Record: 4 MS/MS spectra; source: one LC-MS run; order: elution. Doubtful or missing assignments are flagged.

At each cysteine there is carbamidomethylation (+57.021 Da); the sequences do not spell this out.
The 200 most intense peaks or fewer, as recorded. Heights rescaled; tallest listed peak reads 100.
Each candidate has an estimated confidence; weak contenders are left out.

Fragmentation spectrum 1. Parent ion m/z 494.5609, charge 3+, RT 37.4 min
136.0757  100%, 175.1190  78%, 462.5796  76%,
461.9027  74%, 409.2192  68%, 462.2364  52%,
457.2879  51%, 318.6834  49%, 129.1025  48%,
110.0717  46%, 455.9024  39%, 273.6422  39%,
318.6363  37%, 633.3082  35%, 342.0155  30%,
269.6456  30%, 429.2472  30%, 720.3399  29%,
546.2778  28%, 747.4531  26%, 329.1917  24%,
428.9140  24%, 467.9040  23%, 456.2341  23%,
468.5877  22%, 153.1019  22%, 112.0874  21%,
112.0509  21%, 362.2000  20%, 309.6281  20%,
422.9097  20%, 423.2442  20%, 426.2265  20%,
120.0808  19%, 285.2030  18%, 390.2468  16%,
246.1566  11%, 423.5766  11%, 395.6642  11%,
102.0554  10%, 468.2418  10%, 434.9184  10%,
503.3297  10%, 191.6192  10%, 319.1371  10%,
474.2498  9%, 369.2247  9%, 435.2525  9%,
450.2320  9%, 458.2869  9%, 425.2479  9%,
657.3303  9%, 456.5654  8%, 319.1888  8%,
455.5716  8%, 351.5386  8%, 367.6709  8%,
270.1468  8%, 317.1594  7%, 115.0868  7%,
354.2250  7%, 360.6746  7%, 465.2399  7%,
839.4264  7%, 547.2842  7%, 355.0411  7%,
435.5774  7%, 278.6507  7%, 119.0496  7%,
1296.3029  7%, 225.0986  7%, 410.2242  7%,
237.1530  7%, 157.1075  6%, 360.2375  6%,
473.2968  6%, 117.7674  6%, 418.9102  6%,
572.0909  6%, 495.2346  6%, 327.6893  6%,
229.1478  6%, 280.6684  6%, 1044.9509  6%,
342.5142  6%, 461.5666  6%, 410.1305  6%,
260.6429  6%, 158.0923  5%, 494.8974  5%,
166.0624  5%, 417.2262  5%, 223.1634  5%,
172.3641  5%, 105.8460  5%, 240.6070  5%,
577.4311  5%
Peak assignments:
mz,ion
175.1190,y1
246.1566,y2
409.2192,y3
546.2778,y4
273.6422,y4(2+)
633.3082,y5
317.1594,y5(2+)
720.3399,y6
360.6746,y6(2+)
285.2030,b2
157.1075,y1-18
158.0923,y1-17
354.2250,b3-18
461.9027,parent-98(3+)
110.0717,immonium H
112.0874,immonium R-17
120.0808,immonium F
136.0757,immonium Y
410.2242,y3 iso1
462.2364,parent-98(3+) iso1
547.2842,y4 iso1
Proposed sequence: RKSFY[+79.9663]SSHYAR [about even, 50%]; RKS[+79.9663]FYSSHYAR [about even, 45%]
The peaks do not settle the modification site.
Organism: Homo sapiens

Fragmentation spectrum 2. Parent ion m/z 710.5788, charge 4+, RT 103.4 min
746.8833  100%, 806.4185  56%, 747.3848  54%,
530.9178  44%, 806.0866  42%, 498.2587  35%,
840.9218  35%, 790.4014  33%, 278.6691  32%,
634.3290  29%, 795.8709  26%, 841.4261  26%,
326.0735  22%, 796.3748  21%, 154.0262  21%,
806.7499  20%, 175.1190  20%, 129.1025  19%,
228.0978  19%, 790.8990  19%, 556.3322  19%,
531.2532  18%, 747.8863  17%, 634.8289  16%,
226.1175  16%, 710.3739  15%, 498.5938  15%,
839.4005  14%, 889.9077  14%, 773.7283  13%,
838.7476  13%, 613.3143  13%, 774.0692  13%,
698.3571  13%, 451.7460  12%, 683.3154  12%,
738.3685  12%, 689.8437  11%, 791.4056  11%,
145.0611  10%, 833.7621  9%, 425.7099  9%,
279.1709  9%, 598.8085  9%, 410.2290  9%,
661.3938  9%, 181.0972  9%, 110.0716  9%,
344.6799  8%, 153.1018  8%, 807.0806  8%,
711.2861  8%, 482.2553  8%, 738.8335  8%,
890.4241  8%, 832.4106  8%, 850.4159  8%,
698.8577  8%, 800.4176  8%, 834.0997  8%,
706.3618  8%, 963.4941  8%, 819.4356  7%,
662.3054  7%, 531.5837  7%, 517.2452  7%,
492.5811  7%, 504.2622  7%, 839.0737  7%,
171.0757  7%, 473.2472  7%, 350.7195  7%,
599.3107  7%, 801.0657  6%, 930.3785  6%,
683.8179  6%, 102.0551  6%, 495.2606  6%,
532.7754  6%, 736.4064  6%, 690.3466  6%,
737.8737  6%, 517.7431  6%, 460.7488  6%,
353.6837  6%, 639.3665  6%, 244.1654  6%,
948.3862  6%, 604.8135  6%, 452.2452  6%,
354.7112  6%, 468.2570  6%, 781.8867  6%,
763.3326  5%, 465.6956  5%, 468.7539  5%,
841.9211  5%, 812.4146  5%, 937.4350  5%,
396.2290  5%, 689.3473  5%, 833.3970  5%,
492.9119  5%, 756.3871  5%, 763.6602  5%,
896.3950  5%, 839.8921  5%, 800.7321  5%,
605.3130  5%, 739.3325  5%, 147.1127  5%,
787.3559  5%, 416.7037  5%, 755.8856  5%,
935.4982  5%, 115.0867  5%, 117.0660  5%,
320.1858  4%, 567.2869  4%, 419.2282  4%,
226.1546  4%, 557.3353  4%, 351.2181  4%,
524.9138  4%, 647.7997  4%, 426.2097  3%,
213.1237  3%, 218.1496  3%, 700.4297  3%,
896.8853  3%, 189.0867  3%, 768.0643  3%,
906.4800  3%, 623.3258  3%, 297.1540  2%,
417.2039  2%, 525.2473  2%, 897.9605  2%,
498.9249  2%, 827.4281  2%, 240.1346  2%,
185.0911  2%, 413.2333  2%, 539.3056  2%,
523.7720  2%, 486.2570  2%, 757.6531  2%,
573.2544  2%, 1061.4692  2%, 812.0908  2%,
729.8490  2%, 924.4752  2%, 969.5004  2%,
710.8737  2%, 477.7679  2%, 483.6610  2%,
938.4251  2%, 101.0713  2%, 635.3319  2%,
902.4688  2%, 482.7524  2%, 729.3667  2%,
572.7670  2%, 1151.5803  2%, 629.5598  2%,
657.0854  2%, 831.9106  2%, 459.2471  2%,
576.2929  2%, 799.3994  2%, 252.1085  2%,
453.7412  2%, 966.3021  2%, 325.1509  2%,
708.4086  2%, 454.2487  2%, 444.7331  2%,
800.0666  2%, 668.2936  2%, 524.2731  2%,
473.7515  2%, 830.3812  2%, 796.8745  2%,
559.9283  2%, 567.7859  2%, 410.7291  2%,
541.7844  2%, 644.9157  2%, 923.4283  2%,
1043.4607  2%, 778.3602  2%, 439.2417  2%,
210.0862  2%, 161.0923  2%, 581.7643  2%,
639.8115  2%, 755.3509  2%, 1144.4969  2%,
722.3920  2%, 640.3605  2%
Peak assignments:
mz,ion
175.1190,y1
556.3322,y4
278.6691,y4(2+)
647.7997,y10(2+)
683.3154,y11(2+)
795.8709,y13(2+)
530.9178,y13(3+)
839.4005,y14(2+)
559.9283,y14(3+)
889.9077,y15(2+)
838.7476,y22(3+)
145.0611,b2
326.0735,b3
948.3862,b9
1061.4692,b10
581.7643,b11(2+)
830.3812,b16(2+)
539.3056,y4-17
639.3665,y5-98
320.1858,y5-98(2+)
413.2333,y7-98(2+)
517.2452,y8-18(2+)
541.7844,y9-98(2+)
598.8085,y10-98(2+)
634.3290,y11-98(2+)
698.3571,y12-98(2+)
738.8335,y12-17(2+)
746.8833,y13-98(2+)
787.3559,y13-17(2+)
790.4014,y14-98(2+)
840.9218,y15-98(2+)
937.4350,y16-18(2+)
969.5004,y18-98(2+)
228.0978,b3-98
325.1509,b4-98
706.3618,b7-98
353.6837,b7-98(2+)
850.4159,b9-98
930.3785,b9-18
425.7099,b9-98(2+)
465.6956,b9-18(2+)
963.4941,b10-98
1043.4607,b10-18
482.2553,b10-98(2+)
1144.4969,b11-18
532.7754,b11-98(2+)
572.7670,b11-18(2+)
573.2544,b11-17(2+)
1151.5803,b12-98
576.2929,b12-98(2+)
117.0660,a2
161.0923,int(TS-28)
171.0757,int(TS-18)
185.0911,int(SP)
189.0867,int(TS)
226.1175,int(PQ)
297.1540,int(PQA)
439.2417,int(PRQG)
623.3258,int(PPRQGS)
101.0713,immonium Q
102.0551,immonium E
279.1709,y4(2+) iso1
426.2097,b9-98(2+) iso1
482.7524,b10-98(2+) iso1
517.7431,y8-18(2+) iso1
531.2532,y13(3+) iso1
531.5837,y13(3+) iso2
557.3353,y4 iso1
599.3107,y10-98(2+) iso1
634.8289,y11-98(2+) iso1
635.3319,y11-98(2+) iso2
683.8179,y11(2+) iso1
698.8577,y12-98(2+) iso1
739.3325,y12-17(2+) iso1
747.3848,y13-98(2+) iso1
747.8863,y13-98(2+) iso2
790.8990,y14-98(2+) iso1
791.4056,y14-98(2+) iso2
796.3748,y13(2+) iso1
796.8745,y13(2+) iso2
841.4261,y15-98(2+) iso1
841.9211,y15-98(2+) iso2
Proposed sequence: SGT[+79.9663]PPRQGSITSPQANEQSVT[+79.9663]PQRR [highly likely, 90%]; S[+79.9663]GTPPRQGSITSPQANEQSVT[+79.9663]PQRR [less likely, 5%]
The peaks do not settle the modification site.
Mods: phosphorylation on T3 and phosphorylation on T21 | Precursor error: +1.8 ppm | Bond coverage: 11 of 24 | Organism: Homo sapiens | Order not shown by the fragments: S1-G2, P4-S9, P13-Q14, E17-T21, P22-R24

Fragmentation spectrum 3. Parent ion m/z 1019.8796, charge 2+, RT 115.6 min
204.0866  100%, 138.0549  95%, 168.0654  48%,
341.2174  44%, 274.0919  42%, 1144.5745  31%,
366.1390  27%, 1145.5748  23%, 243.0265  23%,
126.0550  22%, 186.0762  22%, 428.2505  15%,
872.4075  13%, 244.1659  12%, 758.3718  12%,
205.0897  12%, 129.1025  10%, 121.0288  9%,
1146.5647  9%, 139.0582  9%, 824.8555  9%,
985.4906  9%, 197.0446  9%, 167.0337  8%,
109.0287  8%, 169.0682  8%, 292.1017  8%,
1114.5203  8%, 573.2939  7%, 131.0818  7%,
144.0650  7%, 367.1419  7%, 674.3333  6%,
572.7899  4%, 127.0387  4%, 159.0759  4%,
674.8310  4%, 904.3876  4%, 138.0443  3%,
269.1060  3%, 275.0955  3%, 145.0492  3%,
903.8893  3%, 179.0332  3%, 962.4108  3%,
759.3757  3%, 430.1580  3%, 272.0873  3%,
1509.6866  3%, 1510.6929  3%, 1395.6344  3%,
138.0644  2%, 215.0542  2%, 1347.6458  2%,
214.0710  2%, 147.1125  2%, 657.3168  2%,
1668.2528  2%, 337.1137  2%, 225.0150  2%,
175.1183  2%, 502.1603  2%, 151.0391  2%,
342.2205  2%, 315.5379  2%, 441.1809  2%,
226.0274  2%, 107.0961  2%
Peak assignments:
mz,ion
147.1125,y1
244.1659,y2
341.2174,y3
428.2505,y4
758.3718,y7
872.4075,y8
985.4906,y9
159.0759,b2
129.1025,y1-18
430.1580,b5-98
131.0818,a2
342.2205,y3 iso1
759.3757,y7 iso1
Proposed sequence: SASS[+79.9663]DTS[+79.9663]EELNSQDSPPK [less likely, 25%]; SAS[+79.9663]SDTS[+79.9663]EELNSQDSPPK [less likely, 20%]; SAS[+79.9663]SDT[+79.9663]SEELNSQDSPPK [less likely, 15%]; SASS[+79.9663]DT[+79.9663]SEELNSQDSPPK [less likely, 15%]; another sequence or form [less likely, 25%]
The peaks do not settle the modification site.

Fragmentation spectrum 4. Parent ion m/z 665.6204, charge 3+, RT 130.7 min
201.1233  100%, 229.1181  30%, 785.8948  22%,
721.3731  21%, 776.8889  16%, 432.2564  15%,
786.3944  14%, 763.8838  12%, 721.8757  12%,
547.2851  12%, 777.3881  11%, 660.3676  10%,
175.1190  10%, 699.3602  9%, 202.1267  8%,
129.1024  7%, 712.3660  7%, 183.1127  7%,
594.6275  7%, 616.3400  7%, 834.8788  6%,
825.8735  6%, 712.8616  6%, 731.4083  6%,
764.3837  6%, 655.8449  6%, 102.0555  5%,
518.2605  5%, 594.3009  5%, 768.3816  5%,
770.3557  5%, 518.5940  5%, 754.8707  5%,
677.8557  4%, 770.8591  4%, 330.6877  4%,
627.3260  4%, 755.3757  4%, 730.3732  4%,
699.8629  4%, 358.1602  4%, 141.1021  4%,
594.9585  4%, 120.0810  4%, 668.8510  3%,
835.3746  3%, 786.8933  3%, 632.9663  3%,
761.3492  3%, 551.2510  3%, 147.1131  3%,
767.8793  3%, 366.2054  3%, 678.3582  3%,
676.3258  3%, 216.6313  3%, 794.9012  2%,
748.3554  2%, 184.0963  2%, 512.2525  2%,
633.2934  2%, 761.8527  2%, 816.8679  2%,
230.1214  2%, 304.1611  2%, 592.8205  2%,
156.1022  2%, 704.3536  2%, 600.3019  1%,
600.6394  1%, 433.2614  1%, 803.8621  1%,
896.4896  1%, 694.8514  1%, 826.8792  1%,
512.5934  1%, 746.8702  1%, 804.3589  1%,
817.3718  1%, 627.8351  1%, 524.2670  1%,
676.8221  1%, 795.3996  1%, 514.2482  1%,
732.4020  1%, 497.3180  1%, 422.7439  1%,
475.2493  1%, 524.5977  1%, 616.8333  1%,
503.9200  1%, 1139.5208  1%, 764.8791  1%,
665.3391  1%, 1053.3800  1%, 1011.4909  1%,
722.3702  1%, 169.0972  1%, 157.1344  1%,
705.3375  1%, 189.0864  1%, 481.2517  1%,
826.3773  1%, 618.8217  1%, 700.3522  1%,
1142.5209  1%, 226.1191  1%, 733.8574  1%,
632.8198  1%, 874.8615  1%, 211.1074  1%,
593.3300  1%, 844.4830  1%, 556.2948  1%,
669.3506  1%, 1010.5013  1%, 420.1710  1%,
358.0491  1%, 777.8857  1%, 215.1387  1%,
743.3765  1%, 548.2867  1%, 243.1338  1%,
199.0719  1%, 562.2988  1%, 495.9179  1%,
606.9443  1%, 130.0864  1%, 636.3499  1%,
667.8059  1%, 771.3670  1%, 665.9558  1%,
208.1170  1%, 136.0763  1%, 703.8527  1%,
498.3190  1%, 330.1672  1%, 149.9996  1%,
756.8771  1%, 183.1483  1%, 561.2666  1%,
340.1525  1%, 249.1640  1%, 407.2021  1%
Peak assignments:
mz,ion
175.1190,y1
304.1611,y2
432.2564,y3
216.6313,y3(2+)
547.2851,y4
660.3676,y5
330.6877,y5(2+)
731.4083,y6
366.2054,y6(2+)
844.4830,y7
422.7439,y7(2+)
1011.4909,y8
229.1181,b2
358.1602,b3
208.1170,y3-17(2+)
592.8205,y10-98(2+)
676.3258,y11-98(2+)
770.3557,y13-98(2+)
834.8788,y14-98(2+)
874.8615,y14-18(2+)
211.1074,b2-18
340.1525,b3-18
1053.3800,b9-98
201.1233,a2
330.1672,a3
632.9663,parent-98(3+)
189.0864,int(ST)
215.1387,int(LE-28)
243.1338,int(LE)
102.0555,immonium E
202.1267,a2 iso1
230.1214,b2 iso1
433.2614,y3 iso1
548.2867,y4 iso1
676.8221,y11-98(2+) iso1
770.8591,y13-98(2+) iso1
771.3670,y13-98(2+) iso2
835.3746,y14-98(2+) iso1
Proposed sequence: DLESTS[+79.9663]RDS[+79.9663]LALDKER [more likely than not, 70%]; DLES[+79.9663]TSRDS[+79.9663]LALDKER [less likely, 20%]; DLEST[+79.9663]SRDS[+79.9663]LALDKER [less likely, 5%]
The peaks do not settle the modification site.
Organism: Homo sapiens

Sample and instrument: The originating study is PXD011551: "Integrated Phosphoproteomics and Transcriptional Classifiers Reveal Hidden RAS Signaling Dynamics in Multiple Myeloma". Material from Homo sapiens was analysed. Conditions of this sample: health: multiple myeloma; strain: AMO-1; extract: phosphopeptide enrichment (Fe3+-IMAC). Digestion of the proteins employed trypsin. Data were collected with HCD fragmentation on Q Exactive Plus.